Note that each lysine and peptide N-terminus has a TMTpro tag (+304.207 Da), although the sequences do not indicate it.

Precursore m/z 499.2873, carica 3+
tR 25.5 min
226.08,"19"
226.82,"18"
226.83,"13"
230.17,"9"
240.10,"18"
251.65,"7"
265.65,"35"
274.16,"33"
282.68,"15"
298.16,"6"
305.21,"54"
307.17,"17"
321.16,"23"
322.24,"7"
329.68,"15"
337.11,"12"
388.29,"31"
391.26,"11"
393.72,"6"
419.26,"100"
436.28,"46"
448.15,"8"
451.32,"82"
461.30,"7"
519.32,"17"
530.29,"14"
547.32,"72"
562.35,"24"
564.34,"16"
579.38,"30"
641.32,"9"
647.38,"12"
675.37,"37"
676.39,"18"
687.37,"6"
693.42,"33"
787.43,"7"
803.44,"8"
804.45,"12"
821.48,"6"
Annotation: tag ion = 305.21; a1 = 391.26; b1 = 419.26; y1 = 451.32; a2 = 519.32; b2-NH3 = 530.29; b2 = 547.32; y2-NH3 = 562.35; y2 = 579.38; a3 = 647.38; b3 = 675.37; y3-NH3 = 676.39; y3 = 693.42; b4 = 803.44; y4-NH3 = 804.45; y4 = 821.48
What it could be:
1. NQQQNQK | 0.99
Chemical formula: C50[13C]14H108N16[15N]4O20
Calculated mass: 1494.8400 Da
Precursor mass error: +0.1 ppm
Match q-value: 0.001
Protein match: 2Fe-2S ferredoxin-type domain-containing protein (Bd1190, Q6MNQ1)
Protein positions: 197-203
Residues the ladder does not order: none

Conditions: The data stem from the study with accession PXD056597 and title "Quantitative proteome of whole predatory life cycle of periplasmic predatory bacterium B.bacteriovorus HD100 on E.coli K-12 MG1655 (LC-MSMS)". The specimen is from Bdellovibrio bacteriovorus HD100. Sample conditions: strain: HD100 and K-12 MG1655; material: cell pellet; genotype: wild type; medium: Ca/HEPES buffer. Digestion enzyme: trypsin. What were the spectra measured on? Orbitrap Fusion Lumos.